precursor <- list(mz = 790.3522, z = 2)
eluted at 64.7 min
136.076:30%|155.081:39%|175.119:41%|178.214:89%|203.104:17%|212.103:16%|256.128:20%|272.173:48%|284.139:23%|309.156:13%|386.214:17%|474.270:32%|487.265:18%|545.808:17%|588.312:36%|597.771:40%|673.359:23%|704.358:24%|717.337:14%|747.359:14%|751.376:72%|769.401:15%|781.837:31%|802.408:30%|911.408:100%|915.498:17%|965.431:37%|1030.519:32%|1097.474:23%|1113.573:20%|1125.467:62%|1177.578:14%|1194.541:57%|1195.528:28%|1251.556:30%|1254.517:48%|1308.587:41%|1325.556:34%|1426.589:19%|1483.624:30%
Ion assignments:
immonium Y 136.076
GP internal 155.081
y1 175.119
TT internal 203.104
NP internal 212.103
y2 272.173
PW internal 284.139
y3 386.214
y4 487.265
y5 588.312
y9(2+) 597.771
y6 751.376
precursor-17(2+) 781.837
y7 911.408
y8 1097.474
y9 1194.541
y10 1251.556
y11 1308.587
Peptide candidates:
1. GDVGGPWC[Carbamidomethyl]YTTNPR	99%
Modified residues: carbamidomethylation on C8; Molecular formula: C68H98N20O22S; Share of listed intensity explained: 52%; Bonds covered: 11 of 13; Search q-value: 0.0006; Protein: Plasminogen (PLG, P12545); Residues: 536-549; Species: Macaca mulatta; Termini: one end was not made by the enzyme

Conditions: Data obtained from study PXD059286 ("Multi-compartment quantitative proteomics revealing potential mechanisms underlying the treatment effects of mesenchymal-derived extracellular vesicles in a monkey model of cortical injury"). Organism of origin: Macaca mulatta. Experimental condition: material: depleted plasma; health: cortical injury of primary motor cortex; time: 14 days after injury (before second infusion). For digestion, trypsin was used. Instrument: Orbitrap Fusion Lumos (fragmentation by HCD).